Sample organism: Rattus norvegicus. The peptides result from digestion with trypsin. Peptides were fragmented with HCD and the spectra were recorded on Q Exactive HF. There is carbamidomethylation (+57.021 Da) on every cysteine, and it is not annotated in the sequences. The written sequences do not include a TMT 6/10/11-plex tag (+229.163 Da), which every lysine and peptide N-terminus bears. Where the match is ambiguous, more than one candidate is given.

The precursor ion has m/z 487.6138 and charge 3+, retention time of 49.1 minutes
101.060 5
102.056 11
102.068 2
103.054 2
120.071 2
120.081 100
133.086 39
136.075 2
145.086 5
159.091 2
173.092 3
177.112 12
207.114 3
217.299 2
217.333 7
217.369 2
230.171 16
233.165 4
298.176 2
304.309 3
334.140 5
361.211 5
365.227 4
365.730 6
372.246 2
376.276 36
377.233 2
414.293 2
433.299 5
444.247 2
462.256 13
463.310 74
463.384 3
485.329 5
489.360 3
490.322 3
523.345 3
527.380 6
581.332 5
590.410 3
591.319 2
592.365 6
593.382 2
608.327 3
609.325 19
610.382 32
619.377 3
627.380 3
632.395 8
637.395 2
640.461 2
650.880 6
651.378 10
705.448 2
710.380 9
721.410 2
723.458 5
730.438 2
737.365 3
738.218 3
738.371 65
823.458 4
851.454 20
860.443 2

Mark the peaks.
| m/z | ion |
|---|---|
| 376.276 | y1 |
| 463.310 | y2 |
| 610.382 | y3 |
| 723.458 | y4 |
| 361.211 | b1 |
| 462.256 | b2 |
| 609.325 | b3 |
| 738.371 | b4 |
| 851.454 | b5 |
| 592.365 | y3-H2O |
| 705.448 | y4-H2O |
| 444.247 | b2-H2O |
| 591.319 | b3-H2O |
| 581.332 | a3 |
| 710.380 | a4 |
| 823.458 | a5 |
| 102.056 | immonium E |
| 120.081 | immonium F |
| 230.171 | cleaved tag |

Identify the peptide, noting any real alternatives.
MTFELFSK (0.99)

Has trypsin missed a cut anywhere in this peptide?
It has none.

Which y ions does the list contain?
y1, y2, y3 and y4.